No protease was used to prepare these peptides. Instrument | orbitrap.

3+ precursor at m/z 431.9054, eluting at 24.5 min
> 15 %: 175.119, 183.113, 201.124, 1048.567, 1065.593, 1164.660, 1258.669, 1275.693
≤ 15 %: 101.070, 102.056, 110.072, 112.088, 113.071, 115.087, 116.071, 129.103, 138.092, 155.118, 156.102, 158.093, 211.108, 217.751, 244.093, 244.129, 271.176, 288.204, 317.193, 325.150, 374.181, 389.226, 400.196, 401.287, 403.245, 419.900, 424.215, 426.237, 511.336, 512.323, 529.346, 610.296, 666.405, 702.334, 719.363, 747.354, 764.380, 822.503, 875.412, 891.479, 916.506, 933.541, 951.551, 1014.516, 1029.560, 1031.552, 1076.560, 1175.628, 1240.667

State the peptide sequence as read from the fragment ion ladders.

Precursor: m/z 431.9054; charge: 3+; neutral mass: 1292.694 Da.

y ladder, starting at 19.018 for water plus a proton, read from the C-terminus:
y1 175.119: +156.101 = R
y2 288.204: +113.085 = L/I
y3 401.287: +113.083 = L/I
y4 529.346: +128.059 = Q
y5 666.405: +137.059 = H
y6 822.503: +156.098 = R
y7 951.551: +129.048 = E
y8 1065.593: +114.042 = N
y9 1164.660: +99.067 = V
MH+ exceeds the last y ion by 129.04, corresponding to E

Result: EVNERHQILR, 1292.695 Da (calculated). The steps do not tell L from I, so the letters chosen there are not shown by the ladders.

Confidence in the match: 0.99
Marked peaks: Q immonium 101.070; a1 102.056; H immonium 110.072; R-NH3 immonium 112.088; y1-NH3 158.093; y1 175.119; a2 201.124; b2-H2O 211.108; int NE 244.093; y2-NH3 271.176; y2 288.204; b3-H2O 325.150; b6-H2O(2+) 374.181; int NER 400.196; y3 401.287; y6-NH3(2+) 403.245; y4-H2O 511.336; y4-NH3 512.323; y4 529.346; b5-H2O 610.296; y5 666.405; b6-H2O 747.354; y6 822.503; b7-H2O 875.412; y7-H2O 933.541; y7 951.551; y8-NH3 1048.567; y8 1065.593; y9 1164.660